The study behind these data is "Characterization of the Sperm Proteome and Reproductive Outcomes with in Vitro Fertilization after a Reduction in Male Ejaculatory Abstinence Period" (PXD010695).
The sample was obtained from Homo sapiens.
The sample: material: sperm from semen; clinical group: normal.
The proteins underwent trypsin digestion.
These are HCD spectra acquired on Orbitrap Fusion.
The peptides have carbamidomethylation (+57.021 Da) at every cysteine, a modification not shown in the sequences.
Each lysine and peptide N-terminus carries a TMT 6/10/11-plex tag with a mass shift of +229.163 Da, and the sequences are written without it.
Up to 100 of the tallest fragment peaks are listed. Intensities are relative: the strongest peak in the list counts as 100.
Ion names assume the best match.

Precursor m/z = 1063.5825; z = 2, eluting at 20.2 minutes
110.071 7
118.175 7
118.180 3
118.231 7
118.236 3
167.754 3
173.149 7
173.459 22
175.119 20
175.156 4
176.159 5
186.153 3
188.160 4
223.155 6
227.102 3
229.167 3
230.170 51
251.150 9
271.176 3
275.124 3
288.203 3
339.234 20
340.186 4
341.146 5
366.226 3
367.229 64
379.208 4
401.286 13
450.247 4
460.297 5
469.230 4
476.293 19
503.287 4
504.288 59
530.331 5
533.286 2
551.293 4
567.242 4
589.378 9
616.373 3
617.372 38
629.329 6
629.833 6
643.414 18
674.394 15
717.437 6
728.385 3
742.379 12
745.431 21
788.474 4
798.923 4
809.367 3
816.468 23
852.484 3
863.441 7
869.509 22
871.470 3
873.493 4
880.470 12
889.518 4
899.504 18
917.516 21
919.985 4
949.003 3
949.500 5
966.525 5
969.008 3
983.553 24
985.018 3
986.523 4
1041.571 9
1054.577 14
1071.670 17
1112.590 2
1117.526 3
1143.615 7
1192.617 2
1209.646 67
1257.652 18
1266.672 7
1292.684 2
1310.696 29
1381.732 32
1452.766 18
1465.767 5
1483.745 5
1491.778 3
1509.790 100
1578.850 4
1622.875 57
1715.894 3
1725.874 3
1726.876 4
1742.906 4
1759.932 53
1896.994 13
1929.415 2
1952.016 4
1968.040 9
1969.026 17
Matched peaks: {"y1": 175.119, "y2": 288.203, "y3": 401.286, "y4": 530.331, "y5": 643.414, "y7": 869.509, "y8": 983.553, "y9": 1112.590, "y10": 1209.646, "y11": 1310.696, "y12": 1381.732, "y13": 1452.766, "y14": 1509.790, "y15": 1622.875, "y16": 1759.932, "y16^2+": 880.470, "b1": 367.229, "b2": 504.288, "b3": 617.372, "b4": 674.394, "b5": 745.431, "b6": 816.468, "b7": 917.516, "b9": 1143.615, "b10": 1257.652, "b10^2+": 629.329, "b12": 1483.745, "b12^2+": 742.379, "b13^2+": 798.923, "b14": 1725.874, "b14^2+": 863.441, "b15^2+": 919.985, "y2-NH3": 271.176, "y7-NH3": 852.484, "y8-NH3": 966.525, "y10-NH3": 1192.617, "y11-H2O": 1292.684, "y14-H2O": 1491.778, "y16-NH3": 1742.906, "y16-H2O^2+": 871.470, "b7-H2O": 899.504, "a1": 339.234, "a2": 476.293, "a3": 589.378, "a5": 717.437, "a6": 788.474, "a7": 889.518, "precursor-H2O^2+": 1054.577, "internal HL-CO": 223.155, "internal PE": 227.102, "internal HL": 251.150, "internal PEI": 340.186, "internal PEN": 341.146, "internal HLGA": 379.208, "internal PEIE": 469.230, "internal PENPE": 567.242, "imm. H": 110.071, "cleaved tag": 230.170, "b10^2+ iso1": 629.833, "b14 iso1": 1726.876}
Likeliest peptide: HHLGAATPENPEIELLR 99%
Mods: only the fixed ones
Molecular formula: C91[13C]4H153N26[15N]O28
Error: +1.0 ppm
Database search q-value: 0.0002
Protein: c-Myc-binding protein (MYCBP, Q99417)
Measured neutral mass: 2125.150 Da
Stretches of unproven order: P11-E12